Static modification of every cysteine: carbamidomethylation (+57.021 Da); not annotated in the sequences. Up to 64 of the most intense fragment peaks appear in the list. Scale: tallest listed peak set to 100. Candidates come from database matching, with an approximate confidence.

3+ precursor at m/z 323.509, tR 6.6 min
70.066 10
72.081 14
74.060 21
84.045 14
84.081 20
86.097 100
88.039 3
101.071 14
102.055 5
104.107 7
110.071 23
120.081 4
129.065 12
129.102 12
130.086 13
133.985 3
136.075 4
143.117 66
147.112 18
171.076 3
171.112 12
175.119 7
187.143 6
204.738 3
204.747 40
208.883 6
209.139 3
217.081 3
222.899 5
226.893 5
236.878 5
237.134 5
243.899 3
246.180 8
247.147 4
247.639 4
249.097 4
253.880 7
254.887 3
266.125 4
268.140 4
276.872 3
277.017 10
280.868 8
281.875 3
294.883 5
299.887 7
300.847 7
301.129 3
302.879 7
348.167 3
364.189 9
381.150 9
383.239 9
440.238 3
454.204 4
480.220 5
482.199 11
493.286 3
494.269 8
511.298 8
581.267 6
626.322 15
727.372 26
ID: AGLTDQHVK
ID confidence: 0.99
Modified residues: none | Molecular formula: C41H69N13O14 | Calculated monoisotopic mass: 967.5087 Da | Cleavages seen: 7 of 8 | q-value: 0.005 | Source protein: 3-ketoacyl-CoA thiolase, mitochondrial (Acaa2, Q8BWT1) | Residues: 150-158 | Cleavage: one end was not made by the enzyme
Matched peaks: imm(V) (72.081), y1^2+ (74.060), imm(Q-17) (84.045), imm(K-17) (84.081), imm(L/I) (86.097), imm(D) (88.039), a2 (101.071), imm(H) (110.071), b2 (129.065), y1-18 (129.102), y1-17 (130.086), internal GL-28 (143.117), y1 (147.112), internal GL (171.112), internal HV-28 (209.139), internal TD (217.081), internal HV (237.134), y2 (246.180), y4-17^2+ (247.639), internal QH (266.125), y6^2+ (364.189), internal DQH (381.150), y3 (383.239), y8-18^2+ (440.238), internal DQHV (480.220), internal TDQH (482.199), y4-18 (493.286), y4-17 (494.269), y4 (511.298), y5 (626.322), y6 (727.372)

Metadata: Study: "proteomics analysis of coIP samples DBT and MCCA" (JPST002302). Sample from Mus musculus. Sample conditions: genotype: wild type; treatment: IgG control pull-down. Proteolytic enzyme: trypsin. Fragmentation: HCD; instrument: Q Exactive.